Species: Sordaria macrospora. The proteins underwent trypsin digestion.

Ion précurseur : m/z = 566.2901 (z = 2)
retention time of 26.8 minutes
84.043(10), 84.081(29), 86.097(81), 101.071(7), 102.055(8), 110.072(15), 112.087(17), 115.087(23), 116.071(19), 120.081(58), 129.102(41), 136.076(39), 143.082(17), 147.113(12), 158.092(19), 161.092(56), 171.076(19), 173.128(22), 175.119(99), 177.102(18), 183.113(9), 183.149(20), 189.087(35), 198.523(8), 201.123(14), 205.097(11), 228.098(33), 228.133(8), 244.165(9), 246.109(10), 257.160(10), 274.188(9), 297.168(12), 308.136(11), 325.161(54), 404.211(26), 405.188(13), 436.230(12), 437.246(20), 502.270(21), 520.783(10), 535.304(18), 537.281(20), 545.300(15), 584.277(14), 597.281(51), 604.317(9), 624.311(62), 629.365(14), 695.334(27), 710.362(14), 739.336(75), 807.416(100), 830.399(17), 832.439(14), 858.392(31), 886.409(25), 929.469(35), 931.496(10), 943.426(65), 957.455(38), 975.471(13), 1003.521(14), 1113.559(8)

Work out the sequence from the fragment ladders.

Taking the precursor at m/z 566.2901 with its charge of 2+, we get a neutral mass of 1130.566 Da.

With water plus a proton (19.018) as the starting point, the y ladder from the C-terminus reads:
y1 175.119: +156.101 = R
y2 274.188: +99.069 = V
y3 437.246: +163.058 = Y
y4 597.281: +160.035 = C(+57.02)
y5 710.362: +113.081 = L/I
y6 807.416: +97.054 = P
Last y ion to MH+: 324.16 = an unread stretch

b ions in order from the N-terminus, measured from a proton (1.007):
b? 325.161: +324.154 = an unread stretch
b? 535.304: +210.143 = a gap (could be L/I + P, in either order)
b? 695.334: +160.030 = C(+57.02)
b? 858.392: +163.058 = Y
b? 957.455: +99.063 = V
Difference between MH+ less water and the last b ion: 156.11 = R

These singly charged ions give only part of the sequence: [324.154 Da]PLC[+57.0215]YVR. L = Leu or Ile.

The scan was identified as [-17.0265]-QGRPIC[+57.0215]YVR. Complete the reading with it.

324.154 Da is [-17.0265]-QGR, whose residues add up to 324.155.
The peptide's calculated mass is 1130.565 Da.

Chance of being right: 99%
Marked peaks:
a1: 84.043
Imm-L/I: 86.097
Imm-Q: 101.071
Imm-R-NH3: 112.087
Imm-Y: 136.076
y1-NH3: 158.092
y1: 175.119
y2-NH3: 257.160
y2: 274.188
a3: 297.168
b3-NH3: 308.136
b3: 325.161
y6(2+): 404.211
b4-NH3: 405.188
y3: 437.246
b5: 535.304
y4: 597.281
b6: 695.334
y5: 710.362
y6: 807.416
a7: 830.399
b7: 858.392
a8: 929.469
b8: 957.455
y8-NH3: 1003.521